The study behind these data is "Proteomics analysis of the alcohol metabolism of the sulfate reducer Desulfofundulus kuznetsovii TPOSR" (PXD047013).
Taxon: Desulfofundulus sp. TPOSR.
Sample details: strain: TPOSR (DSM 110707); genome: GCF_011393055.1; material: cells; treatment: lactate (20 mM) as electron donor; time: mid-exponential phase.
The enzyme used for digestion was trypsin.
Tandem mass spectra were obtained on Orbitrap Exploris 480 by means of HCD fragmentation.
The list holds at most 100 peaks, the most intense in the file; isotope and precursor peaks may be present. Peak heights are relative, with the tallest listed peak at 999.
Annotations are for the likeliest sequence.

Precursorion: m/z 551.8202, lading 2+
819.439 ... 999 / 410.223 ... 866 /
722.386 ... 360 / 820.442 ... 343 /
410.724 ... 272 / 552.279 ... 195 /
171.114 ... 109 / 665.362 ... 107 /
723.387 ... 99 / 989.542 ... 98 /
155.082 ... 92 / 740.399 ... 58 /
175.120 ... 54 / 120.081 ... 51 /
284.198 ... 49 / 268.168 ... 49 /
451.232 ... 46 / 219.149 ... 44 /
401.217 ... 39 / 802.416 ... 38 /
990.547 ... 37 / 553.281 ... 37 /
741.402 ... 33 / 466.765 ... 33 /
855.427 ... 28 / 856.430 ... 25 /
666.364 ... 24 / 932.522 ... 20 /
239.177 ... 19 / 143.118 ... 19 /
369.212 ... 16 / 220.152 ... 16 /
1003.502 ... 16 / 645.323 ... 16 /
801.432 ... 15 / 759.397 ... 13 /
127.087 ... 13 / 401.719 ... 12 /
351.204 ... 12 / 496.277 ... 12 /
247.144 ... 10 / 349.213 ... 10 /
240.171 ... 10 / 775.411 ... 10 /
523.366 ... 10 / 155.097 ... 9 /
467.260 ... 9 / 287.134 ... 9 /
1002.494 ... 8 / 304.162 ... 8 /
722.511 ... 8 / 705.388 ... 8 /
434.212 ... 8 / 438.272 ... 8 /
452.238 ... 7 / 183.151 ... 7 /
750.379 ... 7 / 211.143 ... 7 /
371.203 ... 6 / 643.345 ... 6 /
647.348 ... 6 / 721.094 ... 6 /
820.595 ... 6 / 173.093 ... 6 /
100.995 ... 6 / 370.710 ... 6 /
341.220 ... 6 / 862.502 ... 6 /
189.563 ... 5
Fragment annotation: imm F = 120.081; internal PG-CO = 127.087; a2 = 143.118; internal PG = 155.082; b2 = 171.114; y1 = 175.120; internal LP-CO = 183.151; internal LP = 211.143; internal GLP = 268.168; b3 = 284.198; y2-NH3 = 287.134; y2 = 304.162; internal PGLT = 369.212; y7-H2O 2+ = 401.217; y7-H2O 2+ iso1 = 401.719; y7 2+ = 410.223; y7 2+ iso1 = 410.724; b5 = 438.272; y3 = 451.232; y3 iso1 = 452.238; y8 2+ = 466.765; internal PGLTFE = 645.323; y5-H2O = 647.348; y5 = 665.362; y5 iso1 = 666.364; y6 = 722.386; y6 iso1 = 723.387; y7-H2O = 801.432; y7-NH3 = 802.416; y7 = 819.439; y7 iso1 = 820.442; y8 = 932.522; y9 = 989.542; y9 iso1 = 990.547
Putative peptide: LGLPGLTFER
Conf.: secure
Modified residues: none
Formula: C51H83N13O14
Calculated mass: 1101.6182 Da
Precursor error: +6.9 ppm
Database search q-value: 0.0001
Source protein: Phenylalanine--tRNA ligase beta subunit (pheT, A0A1M6F6K9)
Position in protein: 639-648
Residues the ladder does not order: L6-T7